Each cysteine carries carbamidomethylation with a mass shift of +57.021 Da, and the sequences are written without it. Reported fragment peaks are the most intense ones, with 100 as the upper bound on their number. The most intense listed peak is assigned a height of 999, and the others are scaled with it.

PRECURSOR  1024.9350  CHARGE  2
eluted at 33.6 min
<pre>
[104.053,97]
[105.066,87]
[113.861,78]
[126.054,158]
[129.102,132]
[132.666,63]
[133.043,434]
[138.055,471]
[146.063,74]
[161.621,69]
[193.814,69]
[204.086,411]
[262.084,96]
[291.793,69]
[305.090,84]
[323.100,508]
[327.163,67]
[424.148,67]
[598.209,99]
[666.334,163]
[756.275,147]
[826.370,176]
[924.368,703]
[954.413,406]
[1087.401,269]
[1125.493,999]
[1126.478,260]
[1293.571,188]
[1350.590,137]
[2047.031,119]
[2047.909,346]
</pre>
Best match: AVINHMCGAGNPAGTSSTCGS (90%)
Mods: only the fixed ones
Formula: C79H129N27O31S3
Theoretical neutral mass: 2047.8510 Da
Intensity explained: 62%
Backbone bonds with an ion: 9 of 20
Peak identities: y3 323.100, y4 424.148, y6 598.209, y8 756.275, y10 924.368, b6 666.334, b7 826.370, b9 954.413, b11 1125.493, b13 1293.571, b14 1350.590, y3-18 305.090, int TC 262.084, int PAGT 327.163, immonium M 104.053, immonium C(cam) 133.043

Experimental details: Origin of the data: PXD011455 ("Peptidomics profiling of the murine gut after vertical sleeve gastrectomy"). The specimen is from Mus musculus. Experimental condition: extract: 80% acetonitrile supernatant, HLB solid phase extraction, reduced and alkylated peptides. No protease was added before measurement. Instrument of acquisition: Q Exactive.